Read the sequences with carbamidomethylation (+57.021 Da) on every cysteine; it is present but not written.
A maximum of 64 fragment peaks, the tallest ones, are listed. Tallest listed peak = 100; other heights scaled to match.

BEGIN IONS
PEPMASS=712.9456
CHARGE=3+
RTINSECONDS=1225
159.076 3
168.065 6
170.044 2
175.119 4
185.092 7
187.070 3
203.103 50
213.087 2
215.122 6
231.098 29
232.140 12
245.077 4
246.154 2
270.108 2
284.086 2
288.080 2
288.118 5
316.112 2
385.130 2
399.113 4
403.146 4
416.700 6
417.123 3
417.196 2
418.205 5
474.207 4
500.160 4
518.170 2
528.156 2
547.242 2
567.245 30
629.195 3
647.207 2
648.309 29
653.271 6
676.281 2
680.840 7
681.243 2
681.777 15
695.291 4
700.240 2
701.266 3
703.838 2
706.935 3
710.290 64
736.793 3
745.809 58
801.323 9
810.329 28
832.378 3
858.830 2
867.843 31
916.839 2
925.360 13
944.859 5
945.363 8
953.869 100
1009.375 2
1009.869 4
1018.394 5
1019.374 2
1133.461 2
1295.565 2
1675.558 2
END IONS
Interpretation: TEGDDEAGGGDGEDREEGEGR (99%)
PTMs: none; Error: +1.8 ppm; Backbone bonds with an ion: 17 of 20; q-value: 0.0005; Organism: Ectocarpus siliculosus; Neutral mass: 2135.815 Da; Order taken from the database: G10-D11, G12-E13, G18-E19
Peak labels:
953.869 → y19++
710.290 → y14++
745.809 → y15++
203.103 → a2+
867.843 → y17++
567.245 → y10++
231.098 → b2+
810.329 → y16++
681.777 → y13++
925.360 → y18++
232.140 → y2+
801.323 → y16-H2O++
945.363 → y19-NH3++
653.271 → y12++
416.700 → y7++
944.859 → y19-H2O++
418.205 → y4+
1018.394 → y20++
288.118 → b3+
403.146 → b4+
175.119 → y1+
245.077 → int. DE
500.160 → b5-H2O+
1009.869 → y20-NH3++
474.207 → y8++
159.076 → int. EG-CO
706.935 → precursor-H2O+++
832.378 → y7+
187.070 → int. EG
629.195 → b6-H2O+
417.123 → int. EGDD
736.793 → y15-H2O++
916.839 → y18-NH3++
288.080 → int. GDD
316.112 → int. DEA
1009.375 → y20-H2O++
518.170 → b5+
858.830 → y17-H2O++
676.281 → y6+
270.108 → b3-H2O+
647.207 → b6+
213.087 → b2-H2O+
700.240 → b7-H2O+
547.242 → y5+
1133.461 → y10+
385.130 → b4-H2O+

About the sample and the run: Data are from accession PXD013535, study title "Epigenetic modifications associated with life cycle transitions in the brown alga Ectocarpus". The sample material stems from Ectocarpus siliculosus. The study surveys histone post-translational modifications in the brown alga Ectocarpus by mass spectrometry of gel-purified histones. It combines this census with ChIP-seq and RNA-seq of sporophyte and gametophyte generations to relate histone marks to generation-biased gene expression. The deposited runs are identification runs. The sample: strain: Ec32; material: histones from isolated nuclei; extract: acid-extracted histones, SDS-PAGE gel band, protease digest. Peptides were generated by digestion with trypsin. How were the spectra acquired? On Q Exactive HF-X, using HCD.